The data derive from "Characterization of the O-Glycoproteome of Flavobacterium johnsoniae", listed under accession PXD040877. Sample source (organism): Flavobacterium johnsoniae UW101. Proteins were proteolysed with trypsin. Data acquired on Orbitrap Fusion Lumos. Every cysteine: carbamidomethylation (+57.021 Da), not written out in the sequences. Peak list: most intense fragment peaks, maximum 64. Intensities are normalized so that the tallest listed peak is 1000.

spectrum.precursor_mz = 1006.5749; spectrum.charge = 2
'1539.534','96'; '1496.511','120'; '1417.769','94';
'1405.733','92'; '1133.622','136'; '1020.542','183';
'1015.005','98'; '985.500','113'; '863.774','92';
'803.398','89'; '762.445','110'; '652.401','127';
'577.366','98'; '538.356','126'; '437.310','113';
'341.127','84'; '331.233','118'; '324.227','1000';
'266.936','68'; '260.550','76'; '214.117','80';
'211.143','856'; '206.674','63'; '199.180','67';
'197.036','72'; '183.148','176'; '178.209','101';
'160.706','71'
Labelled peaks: 331.233 [y3 +LAK], 762.445 [y7], 1020.542 [y10 +GSN], 1133.622 [y11 +L], 1417.769 [y15], 211.143 [b2 +(+26)-IA], 324.227 [b3 +L], 437.310 [b4 +I], 538.356 [b5 +T], 652.401 [b7 +GG], 577.366 [b6-H2O], 183.148 [a2], 214.117 [internal NV]
Peptide matches:
1. (+26)-IALITGGAGVLGSNFANVLAK (90%)
Modifications: an acetaldehyde adduct on the N-terminus; Backbone bonds with an ion: 10 of 20; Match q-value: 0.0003; Species: Flavobacterium johnsoniae; Neutral mass: 2011.135 Da